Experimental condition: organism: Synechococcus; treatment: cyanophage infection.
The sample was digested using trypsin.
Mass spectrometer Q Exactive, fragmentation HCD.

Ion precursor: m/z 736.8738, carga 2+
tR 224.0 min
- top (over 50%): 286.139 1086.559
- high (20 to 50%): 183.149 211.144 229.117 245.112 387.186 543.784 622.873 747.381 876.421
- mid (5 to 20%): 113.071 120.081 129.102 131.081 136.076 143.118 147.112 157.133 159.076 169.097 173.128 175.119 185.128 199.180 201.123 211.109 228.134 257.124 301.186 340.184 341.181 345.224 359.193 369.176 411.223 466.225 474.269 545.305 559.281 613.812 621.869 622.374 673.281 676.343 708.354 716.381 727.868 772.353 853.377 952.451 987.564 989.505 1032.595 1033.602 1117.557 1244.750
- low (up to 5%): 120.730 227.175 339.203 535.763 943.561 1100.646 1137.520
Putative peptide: S[Formyl]LGTPLEAMAEAVR
Estimated confidence: likely, 65%
Alternative assignments: [Formyl]-SLGTPLEAMAEAVR, long shot, 20%
Localization is not certain.
Explained peaks, assuming the first: 1086.559: y10 | 286.139: b3 | 543.784: y10 2+ | 183.149: int PL-CO | 876.421: y8 | 747.381: y7 | 229.117: b2 | 387.186: b4 | 211.144: int PL | 175.119: y1 | 727.868: parent-H2O 2+ | 676.343: y6 | 545.305: y5 | 989.505: y9 | 201.123: a2 | 340.184: int PLE | 613.812: y12-H2O 2+ | 345.224: y3 | 359.193: a4 | 159.076: int GT | 411.223: int PLEA | 474.269: y4 | 466.225: b5-H2O | 131.081: int GT-CO | 369.176: b4-H2O | 708.354: b7-H2O | 211.109: b2-H2O